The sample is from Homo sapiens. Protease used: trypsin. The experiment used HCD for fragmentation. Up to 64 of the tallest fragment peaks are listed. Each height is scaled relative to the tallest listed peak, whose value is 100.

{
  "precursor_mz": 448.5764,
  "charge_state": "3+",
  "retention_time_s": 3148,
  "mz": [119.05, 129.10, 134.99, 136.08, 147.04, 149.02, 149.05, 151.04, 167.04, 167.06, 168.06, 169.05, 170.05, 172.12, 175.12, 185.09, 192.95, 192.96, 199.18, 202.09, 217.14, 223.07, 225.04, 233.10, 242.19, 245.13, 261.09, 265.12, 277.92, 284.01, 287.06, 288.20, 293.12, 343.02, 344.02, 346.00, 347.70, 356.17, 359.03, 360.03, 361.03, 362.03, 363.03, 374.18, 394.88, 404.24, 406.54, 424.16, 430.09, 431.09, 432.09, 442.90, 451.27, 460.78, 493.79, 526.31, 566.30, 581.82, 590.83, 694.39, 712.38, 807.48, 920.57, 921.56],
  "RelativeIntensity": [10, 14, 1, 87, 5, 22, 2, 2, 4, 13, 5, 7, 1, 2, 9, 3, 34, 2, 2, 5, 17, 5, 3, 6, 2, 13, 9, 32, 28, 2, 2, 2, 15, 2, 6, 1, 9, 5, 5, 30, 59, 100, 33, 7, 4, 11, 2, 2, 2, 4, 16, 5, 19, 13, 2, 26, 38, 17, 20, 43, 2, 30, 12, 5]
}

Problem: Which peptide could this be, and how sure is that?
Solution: YEMLLKDYLR (99%)

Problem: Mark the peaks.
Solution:
| m/z | ion |
|---|---|
| 136.08 | immonium Y |
| 175.12 | y(1) |
| 217.14 | int ML-CO |
| 233.10 | int EM-CO |
| 242.19 | int LK |
| 245.13 | int ML |
| 261.09 | int EM |
| 265.12 | a(2) |
| 288.20 | y(2) |
| 293.12 | b(2) |
| 347.70 | y(5)++ |
| 356.17 | int EML-H2O |
| 374.18 | int EML |
| 404.24 | y(6)++ |
| 424.16 | b(3) |
| 442.90 | prec-NH3+++ |
| 451.27 | y(3) |
| 460.78 | y(7)++ |
| 526.31 | y(8)++ |
| 566.30 | y(4) |
| 581.82 | y(9)-H2O++ |
| 590.83 | y(9)++ |
| 694.39 | y(5) |
| 807.48 | y(6) |
| 920.57 | y(7) |